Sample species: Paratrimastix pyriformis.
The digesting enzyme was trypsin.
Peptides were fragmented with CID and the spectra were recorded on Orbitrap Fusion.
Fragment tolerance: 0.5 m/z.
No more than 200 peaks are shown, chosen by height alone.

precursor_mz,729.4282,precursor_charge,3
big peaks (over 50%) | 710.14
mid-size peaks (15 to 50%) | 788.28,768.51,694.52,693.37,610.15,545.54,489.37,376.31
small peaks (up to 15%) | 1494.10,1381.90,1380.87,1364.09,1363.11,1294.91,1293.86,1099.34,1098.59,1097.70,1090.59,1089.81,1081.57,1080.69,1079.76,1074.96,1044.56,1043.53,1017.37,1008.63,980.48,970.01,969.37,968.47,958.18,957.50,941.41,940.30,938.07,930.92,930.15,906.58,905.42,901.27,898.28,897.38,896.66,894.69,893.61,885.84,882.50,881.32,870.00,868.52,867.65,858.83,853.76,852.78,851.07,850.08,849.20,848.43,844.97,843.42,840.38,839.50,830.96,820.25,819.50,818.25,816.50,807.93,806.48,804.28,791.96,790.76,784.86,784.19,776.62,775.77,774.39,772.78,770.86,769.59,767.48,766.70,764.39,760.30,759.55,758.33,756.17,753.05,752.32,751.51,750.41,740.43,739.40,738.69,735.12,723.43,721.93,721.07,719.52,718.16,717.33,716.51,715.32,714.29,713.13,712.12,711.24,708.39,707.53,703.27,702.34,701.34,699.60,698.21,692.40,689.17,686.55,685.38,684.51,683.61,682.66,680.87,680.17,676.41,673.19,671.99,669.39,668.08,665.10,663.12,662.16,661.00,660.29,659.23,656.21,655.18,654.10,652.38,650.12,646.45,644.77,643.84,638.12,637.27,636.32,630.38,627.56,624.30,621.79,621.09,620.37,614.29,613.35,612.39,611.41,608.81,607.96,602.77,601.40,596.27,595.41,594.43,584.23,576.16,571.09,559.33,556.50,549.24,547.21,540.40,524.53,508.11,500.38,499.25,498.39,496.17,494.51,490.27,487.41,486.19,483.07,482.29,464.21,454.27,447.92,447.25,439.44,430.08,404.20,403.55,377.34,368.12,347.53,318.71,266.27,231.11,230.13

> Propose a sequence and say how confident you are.
NGTLLIGVVTEPVSLGM[+15.9949]IK[+229.1629]
Probability: 0.99

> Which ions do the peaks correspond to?
y1 (376.31), y1 M+1 (377.34), y6^2+ (447.25), y2 (489.37), b5 (499.25), y8^2+ (545.54), y9^2+ (610.15), b6 (612.39), b6 M+1 (613.35), y3 (636.32), y3 M+1 (637.27), y10^2+ (660.29), y4 (693.37), y11^2+ (710.14), b8-NH3 (751.51), b8-NH3 M+1 (752.32), b8 (768.51), b8 M+1 (769.59), y13^2+ (788.28), y5 (806.48), y14^2+ (844.97), y6 (893.61), y6 M+1 (894.69), y15^2+ (901.27), b10 (968.47), b10 M+1 (969.37), b11 (1097.70), b14 (1380.87), b14 M+1 (1381.90)

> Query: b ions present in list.
b5, b6, b8, b10, b11 and b14.

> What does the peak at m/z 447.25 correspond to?
m/z 447.25 is labelled y6^2+, which refers to the last 6 residues (SLGMIK), charge 2+.

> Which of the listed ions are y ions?
y1, y2, y3, y4, y5, y6, y8, y9, y10, y11, y13, y14 and y15.

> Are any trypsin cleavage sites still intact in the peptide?
None present.